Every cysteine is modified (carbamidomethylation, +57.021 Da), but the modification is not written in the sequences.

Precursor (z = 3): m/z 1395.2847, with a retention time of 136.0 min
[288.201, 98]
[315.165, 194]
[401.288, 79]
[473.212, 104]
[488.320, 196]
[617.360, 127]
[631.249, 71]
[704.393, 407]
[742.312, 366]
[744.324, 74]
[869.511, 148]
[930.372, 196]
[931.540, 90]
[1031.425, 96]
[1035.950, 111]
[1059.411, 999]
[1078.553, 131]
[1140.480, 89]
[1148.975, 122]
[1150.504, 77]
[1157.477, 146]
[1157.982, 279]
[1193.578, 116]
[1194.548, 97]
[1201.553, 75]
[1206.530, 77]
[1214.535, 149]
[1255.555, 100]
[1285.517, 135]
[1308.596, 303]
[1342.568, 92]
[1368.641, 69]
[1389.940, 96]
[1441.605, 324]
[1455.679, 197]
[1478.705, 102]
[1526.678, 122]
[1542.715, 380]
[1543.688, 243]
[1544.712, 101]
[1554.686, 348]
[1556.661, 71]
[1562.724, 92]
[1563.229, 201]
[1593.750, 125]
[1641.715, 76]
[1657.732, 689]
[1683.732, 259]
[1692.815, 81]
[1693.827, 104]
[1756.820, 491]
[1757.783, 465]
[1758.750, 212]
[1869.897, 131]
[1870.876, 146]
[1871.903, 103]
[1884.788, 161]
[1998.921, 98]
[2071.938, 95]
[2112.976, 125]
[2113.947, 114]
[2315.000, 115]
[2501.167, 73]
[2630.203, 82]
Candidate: SRDNGPDGMEPEGVIESNWNEIVDSFDDM(ox)NLSESLLR with an M+1 precursor - 80% or SRDNGPDGMEPEGVIESNWN(deam)EIVDSFDDM(ox)NLSESLLR - 5%
Observed mass: 4182.832 Da (M+1 peak)
Interpreted peaks for the leading candidate:
[288.201, 98] [y2]
[315.165, 194] [NLS internal]
[401.288, 79] [y3]
[473.212, 104] [b4]
[488.320, 196] [y4]
[617.360, 127] [y5]
[631.249, 71] [none]
[704.393, 407] [y6]
[742.312, 366] [b7]
[744.324, 74] [none]
[869.511, 148] [none]
[930.372, 196] [b9]
[931.540, 90] [none]
[1031.425, 96] [a10]
[1035.950, 111] [b19²⁺]
[1059.411, 999] [b10]
[1078.553, 131] [y9]
[1140.480, 89] [none]
[1148.975, 122] [b21-NH3²⁺]
[1150.504, 77] [none]
[1157.477, 146] [b21²⁺]
[1157.982, 279] [b21²⁺ 13C]
[1193.578, 116] [y10]
[1194.548, 97] [none]
[1201.553, 75] [none]
[1206.530, 77] [none]
[1214.535, 149] [none]
[1255.555, 100] [none]
[1285.517, 135] [b12]
[1308.596, 303] [y11]
[1342.568, 92] [none]
[1368.641, 69] [none]
[1389.940, 96] [none]
[1441.605, 324] [b14]
[1455.679, 197] [y12]
[1478.705, 102] [y13-CH4SO]
[1526.678, 122] [none]
[1542.715, 380] [y13]
[1543.688, 243] [none]
[1544.712, 101] [none]
[1554.686, 348] [b15]
[1556.661, 71] [none]
[1562.724, 92] [y27²⁺]
[1563.229, 201] [y27²⁺ 13C]
[1593.750, 125] [y14-CH4SO]
[1641.715, 76] [none]
[1657.732, 689] [y14]
[1683.732, 259] [b16]
[1692.815, 81] [y15-CH4SO]
[1693.827, 104] [y15-CH4SO 13C]
[1756.820, 491] [y15]
[1757.783, 465] [none]
[1758.750, 212] [none]
[1869.897, 131] [y16]
[1870.876, 146] [none]
[1871.903, 103] [none]
[1884.788, 161] [b18]
[1998.921, 98] [y17]
[2071.938, 95] [none]
[2112.976, 125] [y18]
[2113.947, 114] [none]
[2315.000, 115] [none]
[2501.167, 73] [none]
[2630.203, 82] [none]

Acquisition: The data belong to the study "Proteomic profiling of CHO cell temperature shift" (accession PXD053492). Sample species: Cricetulus griseus. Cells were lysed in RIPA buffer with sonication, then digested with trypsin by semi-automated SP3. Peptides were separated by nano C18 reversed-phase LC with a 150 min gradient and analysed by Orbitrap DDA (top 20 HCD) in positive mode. Sample conditions: strain: CHO-K1 (monoclonal antibody producing); material: cells; medium: SFM-II; treatment: 37 °C (no shift). Cleavage enzyme: trypsin. The peptide ions were fragmented by HCD; the mass spectrometer was Orbitrap Eclipse.